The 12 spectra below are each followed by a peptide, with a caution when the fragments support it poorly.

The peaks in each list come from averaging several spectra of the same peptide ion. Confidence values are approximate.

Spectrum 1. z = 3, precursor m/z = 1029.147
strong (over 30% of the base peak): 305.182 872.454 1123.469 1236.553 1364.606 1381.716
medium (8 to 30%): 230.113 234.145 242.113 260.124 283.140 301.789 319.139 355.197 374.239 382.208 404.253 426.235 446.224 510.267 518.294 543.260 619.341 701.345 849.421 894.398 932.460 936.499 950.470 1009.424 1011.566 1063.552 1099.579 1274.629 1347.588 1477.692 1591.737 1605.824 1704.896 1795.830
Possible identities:
1. TASLAQEGATSSAVGFN[+0.9840]IQLNDC[+57.0215]DTTVADK | 0.30
2. TASLAQEGATSSAVGFNIQLN[+0.9840]DC[+57.0215]DTTVADK | 0.30
These differ only in where the modification sits.
Fragment assignments, assuming the first: 260.12 [b3]; 701.35 [b7]; 1274.63 [b14]; 242.11 [b3-H2O]; 355.20 [b4-H2O]; 426.24 [b5-H2O]

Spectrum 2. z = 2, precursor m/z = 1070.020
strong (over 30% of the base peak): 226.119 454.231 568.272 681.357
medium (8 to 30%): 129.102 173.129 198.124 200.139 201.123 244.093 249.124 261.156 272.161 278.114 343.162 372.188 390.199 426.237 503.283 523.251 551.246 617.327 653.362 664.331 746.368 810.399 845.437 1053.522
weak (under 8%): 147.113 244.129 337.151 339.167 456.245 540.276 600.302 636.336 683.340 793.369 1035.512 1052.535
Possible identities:
1. TGLLSSSAASGVPQVENLENK with a potassium ion in place of a proton (+37.956 Da); the site is not settled | 0.90
Fragment assignments: 147.11 [y1]; 261.16 [y2]; 390.20 [y3]; 503.28 [y4]; 617.33 [y5]; 272.16 [b3]; 129.10 [y1-H2O]; 244.13 [y2-NH3]; 372.19 [y3-H2O]; 600.30 [y5-NH3]

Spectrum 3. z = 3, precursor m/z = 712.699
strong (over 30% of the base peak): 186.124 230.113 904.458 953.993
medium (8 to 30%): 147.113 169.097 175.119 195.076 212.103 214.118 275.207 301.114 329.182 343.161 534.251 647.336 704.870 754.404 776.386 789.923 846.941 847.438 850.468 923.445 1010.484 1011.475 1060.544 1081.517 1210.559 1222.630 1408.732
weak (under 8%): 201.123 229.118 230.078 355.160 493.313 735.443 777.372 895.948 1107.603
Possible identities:
1. TQVNN[+0.9840]AVSVDEKDIEAFKK | 0.60
2. TQVN[+0.9840]NAVSVDEKDIEAFKK | 0.40
These differ only in where the modification sits.
Fragment assignments, assuming the first: 147.11 [y1]; 275.21 [y2]; 493.31 [y4]; 735.44 [y6]; 850.47 [y7]; 1107.60 [y9]; 1222.63 [y10]; 1408.73 [y12]; 704.87 [y12(2+)]; 754.40 [y13(2+)]; 789.92 [y14(2+)]; 847.44 [y15(2+)]; 904.46 [y16(2+)]; 953.99 [y17(2+)]; 230.11 [b2]; 329.18 [b3]; 895.95 [y16-NH3(2+)]; 212.10 [b2-H2O]; 1011.48 [b10-H2O]; 186.12 [int. VN-CO]; 201.12 [int. DI-CO]; 214.12 [int. VN]; 229.12 [int. DI]; 230.08 [int. NN[+0.9840]]; 301.11 [int. NN[+0.9840]A]

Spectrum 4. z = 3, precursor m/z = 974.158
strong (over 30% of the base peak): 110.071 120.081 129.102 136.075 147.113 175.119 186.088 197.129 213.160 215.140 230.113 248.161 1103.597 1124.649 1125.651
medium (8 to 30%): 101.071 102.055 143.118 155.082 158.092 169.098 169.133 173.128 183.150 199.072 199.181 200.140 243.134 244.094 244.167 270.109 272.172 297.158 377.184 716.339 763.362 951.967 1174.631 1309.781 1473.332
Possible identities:
1. TQFMGPEGVANVSLSN[+0.9840]IAGESAEGLLVTK | 0.55
2. TQFMGPEGVAN[+0.9840]VSLSNIAGESAEGLLVTK | 0.35
These differ only in where the modification sits.
Fragment assignments, assuming the first: 147.11 [y1]; 248.16 [y2]; 1103.60 [y11]; 1174.63 [y12]; 230.11 [b2]; 377.18 [b3]; 129.10 [y1-H2O]; 101.07 [Q immonium]; 102.06 [E immonium]; 120.08 [F immonium]

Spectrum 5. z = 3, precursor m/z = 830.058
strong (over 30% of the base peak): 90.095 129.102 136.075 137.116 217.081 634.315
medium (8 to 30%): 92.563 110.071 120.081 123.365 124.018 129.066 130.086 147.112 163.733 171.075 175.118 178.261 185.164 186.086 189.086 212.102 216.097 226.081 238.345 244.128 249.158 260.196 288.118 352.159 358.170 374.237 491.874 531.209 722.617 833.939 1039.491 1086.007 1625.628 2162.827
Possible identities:
1. TDAQNTAAYIGN[+0.9840]GDRAETYTGGLK | 0.60
2. TDAQN[+0.9840]TAAYIGNGDRAETYTGGLK | 0.30
These differ only in where the modification sits.
Fragment assignments, assuming the first: 147.11 [y1]; 260.20 [y2]; 374.24 [y4]; 634.32 [y12(2+)]; 217.08 [b2]; 288.12 [b3]; 129.10 [y1-H2O]; 130.09 [y1-NH3]; 189.09 [a2]; 216.10 [int. TGG]; 244.13 [int. TAA]; 358.17 [int. NTAA]; 136.08 [Y immonium]

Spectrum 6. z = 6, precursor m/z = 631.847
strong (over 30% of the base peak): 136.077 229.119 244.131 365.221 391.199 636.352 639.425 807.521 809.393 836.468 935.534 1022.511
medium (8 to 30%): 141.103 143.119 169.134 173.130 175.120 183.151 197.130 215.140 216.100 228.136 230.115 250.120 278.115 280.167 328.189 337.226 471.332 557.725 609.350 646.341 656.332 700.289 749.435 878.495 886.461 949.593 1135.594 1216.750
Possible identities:
1. TNSSSSVLVGPLFGSSAPAPVTVGNTAAPAVAAPAPAPVKK | 0.60
Fragment assignments: 471.33 [y4]; 639.43 [y6]; 807.52 [y8]; 949.59 [y10]; 1216.75 [y13]; 216.10 [b2]

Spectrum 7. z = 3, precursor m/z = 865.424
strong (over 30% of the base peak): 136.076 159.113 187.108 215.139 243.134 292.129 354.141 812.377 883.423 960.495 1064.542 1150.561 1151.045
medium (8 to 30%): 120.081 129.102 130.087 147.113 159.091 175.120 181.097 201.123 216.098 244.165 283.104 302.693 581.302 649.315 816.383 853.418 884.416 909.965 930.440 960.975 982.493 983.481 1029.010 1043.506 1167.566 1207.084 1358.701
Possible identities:
1. SVANSQDIDLVVDANAVAYNSSDVK | 0.80
2. SVANSQDIDLVVN[+0.9840]ANAVAYNSSDVK | 0.10
Fragment assignments, assuming the first: 147.11 [y1]; 649.32 [y6]; 812.38 [y7]; 883.42 [y8]; 982.49 [y9]; 1167.57 [y11]; 187.11 [b2]; 930.44 [b9]; 1043.51 [b10]; 129.10 [y1-H2O]; 130.09 [y1-NH3]; 1150.56 [y11-NH3]; 159.11 [a2]; 136.08 [Y immonium]; 884.42 [y8 13C]; 983.48 [y9 13C]

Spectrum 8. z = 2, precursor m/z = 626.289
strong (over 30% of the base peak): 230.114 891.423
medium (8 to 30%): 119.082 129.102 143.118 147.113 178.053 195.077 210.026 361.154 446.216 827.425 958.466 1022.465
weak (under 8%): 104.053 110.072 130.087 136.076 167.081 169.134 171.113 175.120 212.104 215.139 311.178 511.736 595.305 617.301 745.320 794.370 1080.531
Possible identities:
1. TQMPSM[+15.9949]NEAVK | 0.90
Fragment assignments: 147.11 [y1]; 794.37 [y7]; 891.42 [y8]; 446.22 [y8(2+)]; 1022.47 [y9]; 511.74 [y9(2+)]; 230.11 [b2]; 361.15 [b3]; 129.10 [y1-H2O]; 130.09 [y1-NH3]; 827.43 [y8-CH4SO]; 958.47 [y9-CH4SO]; 212.10 [b2-H2O]; 143.12 [int. AV-CO]; 171.11 [int. AV]; 104.05 [M immonium]

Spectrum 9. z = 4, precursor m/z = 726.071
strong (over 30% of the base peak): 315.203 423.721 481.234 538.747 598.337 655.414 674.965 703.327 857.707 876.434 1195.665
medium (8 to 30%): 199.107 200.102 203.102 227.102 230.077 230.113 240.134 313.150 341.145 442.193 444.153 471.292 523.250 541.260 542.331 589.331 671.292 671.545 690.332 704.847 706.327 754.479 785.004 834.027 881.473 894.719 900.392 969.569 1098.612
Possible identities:
1. TTQAFSQDC[+57.0215]RWDTLDDDRANGC[+57.0215]IR | 0.90
Fragment assignments: 690.33 [y6]; 423.72 [y7(2+)]; 481.23 [y8(2+)]; 538.75 [y9(2+)]; 703.33 [y12(2+)]; 674.97 [y16(3+)]; 785.00 [y19(3+)]; 834.03 [y20(3+)]; 857.71 [y21(3+)]; 900.39 [y22(3+)]; 203.10 [b2]; 313.15 [b3-H2O]

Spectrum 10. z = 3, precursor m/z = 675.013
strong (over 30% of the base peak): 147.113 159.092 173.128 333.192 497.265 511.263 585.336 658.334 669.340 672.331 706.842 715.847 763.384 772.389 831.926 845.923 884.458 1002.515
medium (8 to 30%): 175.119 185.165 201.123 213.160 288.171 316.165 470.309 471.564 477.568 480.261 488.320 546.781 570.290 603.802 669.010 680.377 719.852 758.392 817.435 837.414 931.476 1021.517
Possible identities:
1. TVLRN[+0.9840]NAGGHANHSLFWK | 0.95
Fragment assignments: 147.11 [y1]; 333.19 [y2]; 480.26 [y3]; 680.38 [y5]; 817.44 [y6]; 931.48 [y7]; 1002.52 [y8]; 570.29 [y9(2+)]; 719.85 [y13(2+)]; 201.12 [b2]; 470.31 [b4]; 585.34 [b5]; 884.46 [b9]; 1021.52 [b10]; 511.26 [b10(2+)]; 546.78 [b11(2+)]; 603.80 [b12(2+)]; 672.33 [b13(2+)]; 715.85 [b14(2+)]; 772.39 [b15(2+)]; 845.92 [b16(2+)]; 316.17 [y2-NH3]; 706.84 [b14-H2O(2+)]; 763.38 [b15-H2O(2+)]; 837.41 [b16-NH3(2+)]; 173.13 [a2]; 669.01 [p-H2O(3+)]; 669.34 [p-NH3(3+)]; 185.17 [int. VL-CO]; 213.16 [int. VL]; 159.09 [W immonium]

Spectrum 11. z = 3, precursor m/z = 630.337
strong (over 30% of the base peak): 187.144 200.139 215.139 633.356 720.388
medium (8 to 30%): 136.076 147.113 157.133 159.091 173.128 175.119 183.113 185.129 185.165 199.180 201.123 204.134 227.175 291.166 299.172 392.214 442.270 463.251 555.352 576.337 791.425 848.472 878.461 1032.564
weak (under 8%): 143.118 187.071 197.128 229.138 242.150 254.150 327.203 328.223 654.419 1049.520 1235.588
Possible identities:
1. TILNLVN[+0.9840]AGNSASGLATSGK | 0.90
2. TILNLVNAGN[+0.9840]SASGLATSGK | 0.10
These differ only in where the modification sits.
Fragment assignments, assuming the first: 147.11 [y1]; 204.13 [y2]; 291.17 [y3]; 392.21 [y4]; 463.25 [y5]; 576.34 [y6]; 633.36 [y7]; 720.39 [y8]; 791.43 [y9]; 878.46 [y10]; 1049.52 [y12]; 1235.59 [y14]; 215.14 [b2]; 328.22 [b3]; 442.27 [b4]; 555.35 [b5]; 654.42 [b6]; 197.13 [b2-H2O]; 187.14 [a2]; 157.13 [int. LA-CO]; 185.13 [int. LA]; 187.07 [int. N[+0.9840]A]; 199.18 [int. IL-CO]; 227.18 [int. IL]; 242.15 [int. GLA]; 327.20 [int. NLV]

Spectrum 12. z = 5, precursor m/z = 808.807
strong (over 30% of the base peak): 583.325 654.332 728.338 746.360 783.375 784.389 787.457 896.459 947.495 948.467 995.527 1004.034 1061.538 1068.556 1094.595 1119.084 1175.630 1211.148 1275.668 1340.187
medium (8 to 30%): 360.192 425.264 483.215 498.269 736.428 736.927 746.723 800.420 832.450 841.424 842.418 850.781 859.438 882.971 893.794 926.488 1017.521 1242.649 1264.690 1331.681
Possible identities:
1. SVNSMGLGIMGGGSLEEALTELETGRADAVVVLENDLHR | 0.99
Fragment assignments: 425.26 [y3]; 654.33 [y5]; 783.38 [y6]; 896.46 [y7]; 995.53 [y8]; 498.27 [y8(2+)]; 1094.60 [y9]; 1264.69 [y11]; 832.45 [y15(2+)]; 882.97 [y16(2+)]; 947.50 [y17(2+)]; 1004.03 [y18(2+)]; 1068.56 [y19(2+)]; 1119.08 [y20(2+)]; 1175.63 [y21(2+)]; 1211.15 [y22(2+)]; 1275.67 [y23(2+)]; 850.78 [y23(3+)]; 1340.19 [y24(2+)]; 893.79 [y24(3+)]; 1017.52 [y29(3+)]; 746.36 [b8]; 859.44 [b9]; 1331.68 [y24-NH3(2+)]; 728.34 [b8-H2O]; 841.42 [b9-H2O]; 842.42 [b9-NH3]; 784.39 [y6 13C]

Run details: Organism of origin: Escherichia coli. Fragmented using HCD.